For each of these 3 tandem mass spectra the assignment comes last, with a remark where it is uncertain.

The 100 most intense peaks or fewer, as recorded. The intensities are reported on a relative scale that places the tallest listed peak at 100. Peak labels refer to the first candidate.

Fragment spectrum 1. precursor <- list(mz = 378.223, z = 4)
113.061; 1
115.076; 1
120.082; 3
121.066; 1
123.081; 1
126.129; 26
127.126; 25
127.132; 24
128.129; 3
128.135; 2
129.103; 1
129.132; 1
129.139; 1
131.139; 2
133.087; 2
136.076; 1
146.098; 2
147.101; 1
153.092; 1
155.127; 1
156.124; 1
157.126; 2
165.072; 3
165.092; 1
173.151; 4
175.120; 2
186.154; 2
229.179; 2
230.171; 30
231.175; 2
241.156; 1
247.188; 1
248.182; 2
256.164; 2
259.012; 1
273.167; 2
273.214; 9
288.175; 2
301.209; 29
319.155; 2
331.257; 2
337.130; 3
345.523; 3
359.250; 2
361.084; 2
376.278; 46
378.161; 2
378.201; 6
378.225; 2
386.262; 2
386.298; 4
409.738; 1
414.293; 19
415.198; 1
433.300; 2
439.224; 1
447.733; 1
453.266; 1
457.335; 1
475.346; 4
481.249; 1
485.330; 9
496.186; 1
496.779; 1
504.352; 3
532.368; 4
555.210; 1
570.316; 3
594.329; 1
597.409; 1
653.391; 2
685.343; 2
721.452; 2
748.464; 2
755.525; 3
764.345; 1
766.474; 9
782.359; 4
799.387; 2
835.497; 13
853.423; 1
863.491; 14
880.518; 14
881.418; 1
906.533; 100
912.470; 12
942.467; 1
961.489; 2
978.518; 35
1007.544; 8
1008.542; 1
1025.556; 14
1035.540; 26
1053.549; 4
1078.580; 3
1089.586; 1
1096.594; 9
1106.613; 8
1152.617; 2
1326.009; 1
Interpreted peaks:
mz,ion
376.278,y1 +K[TMT6plex]
475.346,y2 +V
532.368,y3 +G
685.343,y4 +D[Cation:Ca]
799.387,y5 +N
912.470,y6 +L
1025.556,y7 +I
1096.594,y8 +A
301.209,b1 +[TMT6plex]-A
414.293,b2 +L
485.330,b3 +A
978.518,b7
1035.540,b8 +G
359.250,y1-17
782.359,y5-17
447.733,y6-18(2+)
1007.544,y7-18
1078.580,y8-18
961.489,b7-17
273.214,a1
386.298,a2
457.335,a3
378.225,parent(4+)
230.171,tag ion
126.129,tag reporter
127.126,tag reporter
127.132,tag reporter
128.129,tag reporter
128.135,tag reporter
129.132,tag reporter
129.139,tag reporter
131.139,tag reporter
231.175,tag ion isotope
1008.542,y7-18 isotope
Peptide call: [TMT6plex]-ALAILNDGVK[TMT6plex], carrying a calcium ion in place of two protons (+37.947 Da) at an undetermined site
Estimated confidence: very likely
Species: Cupriavidus necator | Measured neutral mass: 1508.863 Da

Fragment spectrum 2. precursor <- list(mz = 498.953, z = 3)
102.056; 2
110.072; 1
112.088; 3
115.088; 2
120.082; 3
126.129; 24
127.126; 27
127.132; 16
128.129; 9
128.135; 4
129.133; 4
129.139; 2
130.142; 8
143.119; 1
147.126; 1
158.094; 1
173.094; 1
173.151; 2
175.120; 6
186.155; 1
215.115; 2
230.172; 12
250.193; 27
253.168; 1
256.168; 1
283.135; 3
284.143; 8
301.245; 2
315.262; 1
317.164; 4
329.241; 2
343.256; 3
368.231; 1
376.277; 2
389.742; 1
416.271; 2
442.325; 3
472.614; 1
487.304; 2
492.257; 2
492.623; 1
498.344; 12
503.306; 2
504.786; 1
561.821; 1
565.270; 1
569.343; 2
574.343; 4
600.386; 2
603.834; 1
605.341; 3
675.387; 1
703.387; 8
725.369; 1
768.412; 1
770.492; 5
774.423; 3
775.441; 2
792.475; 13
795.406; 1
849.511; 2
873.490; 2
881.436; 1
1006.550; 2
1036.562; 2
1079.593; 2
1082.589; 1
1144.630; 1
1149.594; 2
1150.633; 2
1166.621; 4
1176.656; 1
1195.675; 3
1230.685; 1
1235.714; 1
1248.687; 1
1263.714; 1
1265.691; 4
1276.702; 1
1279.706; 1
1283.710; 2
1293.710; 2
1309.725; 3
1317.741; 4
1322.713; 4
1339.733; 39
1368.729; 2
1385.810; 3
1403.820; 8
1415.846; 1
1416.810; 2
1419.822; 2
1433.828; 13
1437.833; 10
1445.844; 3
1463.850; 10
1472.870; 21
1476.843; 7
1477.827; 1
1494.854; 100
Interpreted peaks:
mz,ion
487.304,y5
600.386,y6 +L
770.492,y8 +AV
1166.621,y12
329.241,b1 +[TMT6plex]-V
416.271,b2 +S
503.306,b3 +S
574.343,b4 +A
725.369,b5 +E[Cation:Na]
1079.593,b9
1150.633,b10 +A
1263.714,b11 +L
1419.822,b12 +R
215.115,y2-17
1149.594,y12-17
301.245,a1
1494.854,parent
112.088,R-17 immonium
230.172,tag ion
126.129,tag reporter
127.126,tag reporter
127.132,tag reporter
128.129,tag reporter
128.135,tag reporter
129.133,tag reporter
129.139,tag reporter
130.142,tag reporter
Peptide call: [TMT6plex]-VSSAEAVLAALRG and a sodium ion in place of a proton (+21.982 Da), position not fixed by the fragments
Estimated confidence: toss-up
Measured neutral mass: 1493.837 Da

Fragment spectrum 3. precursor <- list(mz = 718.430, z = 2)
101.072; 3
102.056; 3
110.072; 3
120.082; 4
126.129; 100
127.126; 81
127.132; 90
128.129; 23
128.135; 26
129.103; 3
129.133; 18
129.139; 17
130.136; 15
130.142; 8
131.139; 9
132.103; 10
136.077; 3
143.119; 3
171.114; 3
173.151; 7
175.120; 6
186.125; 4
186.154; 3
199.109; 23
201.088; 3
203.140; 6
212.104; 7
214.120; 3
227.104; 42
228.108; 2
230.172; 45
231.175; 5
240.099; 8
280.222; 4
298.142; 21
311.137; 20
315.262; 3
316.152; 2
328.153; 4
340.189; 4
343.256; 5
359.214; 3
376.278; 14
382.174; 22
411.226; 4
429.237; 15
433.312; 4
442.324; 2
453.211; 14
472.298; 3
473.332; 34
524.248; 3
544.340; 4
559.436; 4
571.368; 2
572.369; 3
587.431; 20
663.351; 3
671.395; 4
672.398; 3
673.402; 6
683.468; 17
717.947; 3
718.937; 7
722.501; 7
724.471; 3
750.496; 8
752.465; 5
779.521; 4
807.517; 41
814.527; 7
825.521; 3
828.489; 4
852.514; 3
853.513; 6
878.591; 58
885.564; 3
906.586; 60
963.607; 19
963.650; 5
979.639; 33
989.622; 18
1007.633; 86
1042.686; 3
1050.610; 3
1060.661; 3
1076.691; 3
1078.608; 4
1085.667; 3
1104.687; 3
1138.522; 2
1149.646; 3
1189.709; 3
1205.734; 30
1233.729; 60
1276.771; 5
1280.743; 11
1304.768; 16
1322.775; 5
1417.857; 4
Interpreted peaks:
mz,ion
132.103,y1 +L
203.140,y2 +A
429.237,y4 +PE
587.431,b1 +[TMT6plex]-K[TMT6plex]
750.496,b2 +Y
807.517,b3 +G
906.586,b4 +V
1007.633,b5 +T
1104.687,b6 +P
1233.729,b7 +E
1304.768,b8 +A
411.226,y4-18
989.622,b5-18
559.436,a1
722.501,a2
779.521,a3
878.591,a4
979.639,a5
1076.691,a6
1205.734,a7
1276.771,a8
298.142,internal PEA
328.153,internal TPE
102.056,E immonium
136.077,Y immonium
230.172,tag ion
126.129,tag reporter
127.126,tag reporter
127.132,tag reporter
128.129,tag reporter
128.135,tag reporter
129.133,tag reporter
129.139,tag reporter
130.136,tag reporter
130.142,tag reporter
131.139,tag reporter
231.175,tag ion isotope
Peptide call: [TMT6plex]-K[TMT6plex]YGVTPEAL
Estimated confidence: near certain
Mods: a TMT 6/10/11-plex tag on the N-terminus and a TMT 6/10/11-plex tag on K1 | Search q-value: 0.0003 | Species: Cupriavidus necator | Measured neutral mass: 1434.845 Da

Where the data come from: Taxon: Cupriavidus necator H16. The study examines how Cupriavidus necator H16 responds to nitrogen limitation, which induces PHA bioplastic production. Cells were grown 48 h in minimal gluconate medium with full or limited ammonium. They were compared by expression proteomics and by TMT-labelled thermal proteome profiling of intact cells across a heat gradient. Proteins were digested with trypsin. Instrument used: Q Exactive. Fragments with a clear isotope pattern were recalculated as singly charged ions.